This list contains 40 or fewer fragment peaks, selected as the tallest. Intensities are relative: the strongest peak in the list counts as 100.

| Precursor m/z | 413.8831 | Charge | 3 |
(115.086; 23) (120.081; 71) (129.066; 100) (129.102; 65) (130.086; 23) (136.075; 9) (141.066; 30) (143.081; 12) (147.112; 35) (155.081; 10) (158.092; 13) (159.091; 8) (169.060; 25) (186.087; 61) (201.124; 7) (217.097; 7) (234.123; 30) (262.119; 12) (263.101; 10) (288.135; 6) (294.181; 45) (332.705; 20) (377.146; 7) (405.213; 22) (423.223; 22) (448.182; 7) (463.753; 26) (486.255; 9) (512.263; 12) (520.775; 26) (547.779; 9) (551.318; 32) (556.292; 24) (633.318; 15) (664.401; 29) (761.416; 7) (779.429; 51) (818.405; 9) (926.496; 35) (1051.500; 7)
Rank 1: GAANFDIKEFK (prob. 0.99)
Formula: C57H86N14O17; Mass error: -1.7 ppm; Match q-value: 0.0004; Observed mass: 1238.627 Da
Identified fragments: b2 at 129.07 | immonium F at 120.08 | y1-H2O at 129.10 | AN internal at 186.09 | y6 at 779.43 | y2 at 294.18 | y1 at 147.11 | y7 at 926.50 | y4 at 551.32 | NF-CO internal at 234.12 | y5 at 664.40 | y7++ at 463.75 | y8++ at 520.78 | y9++ at 556.29 | AA-CO internal at 115.09 | y1-NH3 at 130.09 | y3-H2O at 405.21 | y3 at 423.22 | y5++ at 332.71 | AN-CO internal at 158.09 | NF internal at 262.12 | y8-NH3++ at 512.26 | AA internal at 143.08 | FD internal at 263.10 | DIKE internal at 486.26 | y9-NH3++ at 547.78 | ANFD internal at 448.18 | NFD internal at 377.15 | y6-H2O at 761.42

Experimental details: Enzyme: trypsin. Setup: Orbitrap Exploris 480, HCD.